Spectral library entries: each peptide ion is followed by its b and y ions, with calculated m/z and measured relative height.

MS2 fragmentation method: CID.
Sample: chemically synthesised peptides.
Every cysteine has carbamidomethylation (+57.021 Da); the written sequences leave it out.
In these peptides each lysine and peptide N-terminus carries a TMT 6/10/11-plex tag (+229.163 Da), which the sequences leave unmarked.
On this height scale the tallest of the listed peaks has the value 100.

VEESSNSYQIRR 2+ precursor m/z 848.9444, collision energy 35
1522.7699, int 100 "b11" | 1368.6503, int 3 "y11" | 1366.6688, int 11 "b10" | 1253.5847, int 9 "b9" | 1239.6077, int 12 "y10" | 1125.5261, int 4 "b8" | 1110.5651, int 23 "y9" | 1023.5330, int 3 "y8"
962.4628, int 5 "b7" | 936.5010, int 8 "y7" | 875.4308, int 9 "b6" | 822.4581, int 55 "y6" | 761.3879, int 42 "b5" | 735.4260, int 4 "y5" | 684.8287, int 4 "y11++" | 674.3558, int 7 "b4"
620.3074, int 8 "y10++" | 587.3238, int 35 "b3" | 572.3627, int 1 "y4" | 555.7861, int 5 "y9++" | 458.2812, int 18 "b2" | 444.3041, int 1 "y3" | 329.2386, int 8 "b1"

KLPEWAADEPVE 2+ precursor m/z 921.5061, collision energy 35
1498.8306, int 22 "b9" | 1369.7880, int 12 "b8" | 1255.5841, int 4 "y11" | 1254.7611, int 6 "b7" | 1183.7240, int 7 "b6" | 1142.5000, int 3 "y10" | 1112.6869, int 6 "b5" | 926.6075, int 3 "b4"
847.9796, int 42 "b11++" | 798.4453, int 14 "b10++" | 797.5649, int 1 "b3" | 749.9189, int 99 "b9++" | 730.3254, int 1 "y7" | 700.5121, int 12 "b2" | 685.3976, int 100 "b8++" | 627.8842, int 8 "b7++"
592.3656, int 12 "b6++" | 588.2512, int 1 "y5" | 587.4281, int 8 "b1" | 473.2242, int 1 "y4" | 344.1816, int 7 "y3"

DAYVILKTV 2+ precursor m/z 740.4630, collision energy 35
1135.7288, int 16 "y8" | 1064.6917, int 16 "y7" | 904.5341, int 20 "b6" | 901.6284, int 22 "y6" | 802.5599, int 35 "y5" | 791.4501, int 29 "b5" | 689.4759, int 31 "y4" | 681.9235, int 56 "b8++"
678.3660, int 38 "b4" | 631.3997, int 100 "b7++" | 579.2976, int 34 "b3" | 576.3918, int 26 "y3" | 416.2343, int 17 "b2" | 345.1971, int 20 "b1"

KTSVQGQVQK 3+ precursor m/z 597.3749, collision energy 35
1286.7832, int 2 "b8" | 1203.6895, int 4 "y9" | 1187.7148, int 4 "b7" | 1059.6562, int 4 "b6" | 1015.6097, int 6 "y7" | 1002.6348, int 12 "b5" | 916.5413, int 16 "y6" | 874.5762, int 16 "b4"
788.4828, int 55 "y5" | 775.5078, int 10 "b3" | 731.4613, int 16 "y4" | 707.9246, int 31 "b9++" | 688.4758, int 6 "b2" | 643.8953, int 88 "b8++" | 603.4027, int 29 "y3" | 602.3484, int 2 "y9++"
587.4281, int 14 "b1" | 551.8245, int 14 "y8++" | 530.3318, int 65 "b6++" | 508.3085, int 12 "y7++" | 504.3343, int 82 "y2" | 501.8210, int 100 "b5++" | 458.7743, int 10 "y6++" | 437.7917, int 53 "b4++"
394.7450, int 2 "y5++" | 388.2575, int 41 "b3++" | 376.2757, int 63 "y1" | 366.2343, int 8 "y4++" | 344.7415, int 12 "b2++" | 302.2050, int 6 "y3++" | 294.2177, int 4 "b1++" | 252.6708, int 4 "y2++"

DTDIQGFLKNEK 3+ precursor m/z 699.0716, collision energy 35
1293.7931, int 2 "y7" | 1119.5884, int 3 "b8" | 1089.7032, int 3 "y5" | 1006.5043, int 7 "b7" | 976.6191, int 8 "y4" | 876.0088, int 35 "y11++" | 860.4695, int 38 "b11++" | 859.4359, int 13 "b6"
825.4850, int 9 "y10++" | 802.4144, int 12 "b5" | 795.9482, int 17 "b10++" | 767.9715, int 100 "y9++" | 738.9268, int 18 "b9++" | 711.4294, int 8 "y8++" | 674.3558, int 15 "b4" | 647.4002, int 28 "y7++"
619.3613, int 22 "y3" | 618.8895, int 7 "y6++" | 561.2718, int 57 "b3" | 545.3552, int 14 "y5++" | 505.3183, int 8 "y2" | 488.8132, int 8 "y4++" | 446.2448, int 5 "b2" | 376.2757, int 23 "y1"
345.1971, int 9 "b1"

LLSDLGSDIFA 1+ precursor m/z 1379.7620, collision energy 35
1290.7142, int 72 "b10" | 1143.6459, int 62 "b9" | 1030.5618, int 100 "b8" | 915.5349, int 5 "b7" | 828.5028, int 6 "b6" | 771.4814, int 16 "b5" | 658.3973, int 42 "b4" | 543.3704, int 5 "b3"
456.3383, int 4 "b2"

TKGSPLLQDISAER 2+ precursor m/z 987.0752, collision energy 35
1799.0315, int 23 "b13" | 1669.9889, int 2 "b12" | 1642.9325, int 5 "y13" | 1598.9518, int 14 "b11" | 1511.9198, int 12 "b10" | 1398.8357, int 100 "b9" | 1285.6747, int 12 "y12" | 1283.8087, int 24 "b8"
1228.6532, int 7 "y11" | 1155.7501, int 10 "b7" | 1141.6212, int 23 "y10" | 1044.5684, int 2 "y9" | 1042.6661, int 8 "b6" | 931.4843, int 7 "y8" | 900.0194, int 13 "b13++" | 835.4981, int 8 "b12++"
832.5293, int 19 "b4" | 821.9699, int 9 "y13++" | 818.4003, int 8 "y7" | 799.9796, int 33 "b11++" | 756.4635, int 11 "b10++" | 745.4973, int 7 "b3" | 699.9215, int 40 "b9++" | 690.3417, int 11 "y6"
688.4758, int 11 "b2" | 643.3409, int 2 "y12++" | 642.4080, int 9 "b8++" | 575.3148, int 75 "y5" | 522.7878, int 2 "y9++" | 462.2307, int 5 "y4" | 375.1987, int 1 "y3" | 331.2179, int 2 "b1"

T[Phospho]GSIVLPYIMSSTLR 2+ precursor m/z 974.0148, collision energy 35
1772.9106, int 4 "b14" | 1536.8455, int 35 "y14" | 1479.8240, int 6 "y13" | 1392.7920, int 14 "y12" | 1384.7148, int 2 "b10" | 1279.7079, int 37 "y11" | 1253.6744, int 8 "b9" | 1180.6394, int 51 "y10"
1140.5903, int 5 "b8" | 1067.5554, int 81 "y9" | 977.5270, int 2 "b7" | 880.4742, int 100 "b6" | 807.4393, int 10 "y7" | 768.9263, int 10 "y14++" | 767.3902, int 36 "b5" | 740.4156, int 6 "y13++"
694.3552, int 14 "y6" | 668.3218, int 8 "b4" | 640.3575, int 4 "y11++" | 590.8234, int 2 "y10++" | 563.3148, int 5 "y5" | 555.2377, int 3 "b3" | 485.7549, int 3 "y8++" | 476.2827, int 2 "y4"
468.2057, int 4 "b2" | 411.1842, int 13 "b1" | 288.2030, int 1 "y2"